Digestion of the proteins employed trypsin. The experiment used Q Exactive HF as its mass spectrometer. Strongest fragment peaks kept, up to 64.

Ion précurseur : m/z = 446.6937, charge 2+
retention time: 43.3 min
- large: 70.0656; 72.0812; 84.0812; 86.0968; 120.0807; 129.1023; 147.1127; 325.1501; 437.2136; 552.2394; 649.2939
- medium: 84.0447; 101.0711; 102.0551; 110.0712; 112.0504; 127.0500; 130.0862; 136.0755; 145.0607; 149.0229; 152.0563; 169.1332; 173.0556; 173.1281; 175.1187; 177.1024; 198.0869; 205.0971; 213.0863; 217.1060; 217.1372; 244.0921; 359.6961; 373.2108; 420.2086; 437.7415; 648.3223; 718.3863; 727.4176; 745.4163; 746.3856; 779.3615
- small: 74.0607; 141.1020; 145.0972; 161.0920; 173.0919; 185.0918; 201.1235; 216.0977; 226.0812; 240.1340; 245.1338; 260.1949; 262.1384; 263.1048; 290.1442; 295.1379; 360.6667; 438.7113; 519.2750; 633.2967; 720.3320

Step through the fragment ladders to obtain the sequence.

For precursor m/z 446.6937 and charge 2+: neutral mass 891.373 Da.

y ions: C-terminus first, starting mass water plus a proton (19.018):
y1 175.1187: +156.1009 = R
y2 290.1442: +115.0255 = D
y3 437.2136: +147.0694 = F
y4 552.2394: +115.0258 = D
y5 649.2939: +97.0545 = P
y6 720.3320: +71.0381 = A
From the final y ion to the whole peptide (MH+): 172.05 = a gap that fits D + G (order open)

Here is the b series, read from the N-terminus and starting from a proton (1.007):
b2 173.0556: +172.0483 = a gap that fits D + G (order open)
b3 244.0921: +71.0365 = A

That gives {172.0483}APDFDR; these steps do not settle the rest.

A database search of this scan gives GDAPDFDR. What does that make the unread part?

GD accounts for the 172.0483 gap (calc. 172.048).
Whole peptide: calculated 891.372 Da, measured 891.373.

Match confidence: confident
Peak labels:
- 70.07: imm(P)
- 120.08: imm(F)
- 145.06: a2
- 173.06: b2
- 175.12: y1
- 216.10: a3
- 226.08: b3-18
- 244.09: b3
- 290.14: y2
- 325.15: y5^2+
- 360.67: y6^2+
- 437.21: y3
- 552.24: y4
- 649.29: y5
- 720.33: y6